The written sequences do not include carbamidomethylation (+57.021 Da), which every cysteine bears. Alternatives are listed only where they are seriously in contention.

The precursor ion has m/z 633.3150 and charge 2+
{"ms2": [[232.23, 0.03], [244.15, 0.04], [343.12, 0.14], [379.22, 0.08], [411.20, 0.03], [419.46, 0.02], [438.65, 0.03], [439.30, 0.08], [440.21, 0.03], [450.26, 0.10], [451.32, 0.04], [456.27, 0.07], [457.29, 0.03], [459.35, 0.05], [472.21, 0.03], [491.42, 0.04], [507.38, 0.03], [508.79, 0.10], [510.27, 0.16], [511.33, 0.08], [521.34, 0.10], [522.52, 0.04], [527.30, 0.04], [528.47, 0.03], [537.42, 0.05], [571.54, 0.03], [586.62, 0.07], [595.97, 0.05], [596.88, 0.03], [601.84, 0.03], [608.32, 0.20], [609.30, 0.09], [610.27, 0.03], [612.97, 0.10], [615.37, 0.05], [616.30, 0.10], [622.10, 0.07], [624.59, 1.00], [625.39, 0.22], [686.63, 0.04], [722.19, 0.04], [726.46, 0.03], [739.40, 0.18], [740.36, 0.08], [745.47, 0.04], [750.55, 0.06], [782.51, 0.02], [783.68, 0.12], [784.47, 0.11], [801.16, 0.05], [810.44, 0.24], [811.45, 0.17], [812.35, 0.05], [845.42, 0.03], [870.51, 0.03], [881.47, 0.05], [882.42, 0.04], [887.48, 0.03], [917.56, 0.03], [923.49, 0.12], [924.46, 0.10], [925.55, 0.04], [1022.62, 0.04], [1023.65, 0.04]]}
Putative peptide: QDVIAMSAAFGR
Posterior probability: 0.99
Modifications: none
Elemental formula: C54H88N16O17S
Theoretical neutral mass: 1264.6234 Da
Precursor error: -6.3 ppm
Precursor neutral mass: 1264.615 Da
Marked peaks: y2 = 232.23; b2 = 244.15; b3 = 343.12; y3 = 379.22; b4-NH3 = 439.30; b4-NH3 13C = 440.21; y4 = 450.26; y4 13C = 451.32; b4 = 456.27; b4 13C = 457.29; b5-NH3 = 510.27; y5 = 521.34; y5 13C = 522.52; b5 = 527.30; y6 = 608.32; y6 13C = 609.30; p-H2O^2 = 624.59; y7 = 739.40; y7 13C = 740.36; b7 = 745.47; y8 = 810.44; b9-NH3 = 870.51; b9 = 887.48; y9 = 923.49; y10 = 1022.62

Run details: This sample is of Chlamydomonas reinhardtii origin. Experimental condition: run type: fraction series; strain: UTEX 2337 (cell wall-less); material: whole cells; extract: nuclear extract (CelLytic PN kit); method: size exclusion fractionation (BioSep-SEC-s4000), Orbitrap Fusion; fraction: 34. Enzymatic digestion was performed using trypsin. Fragment tolerance: 0.5 m/z.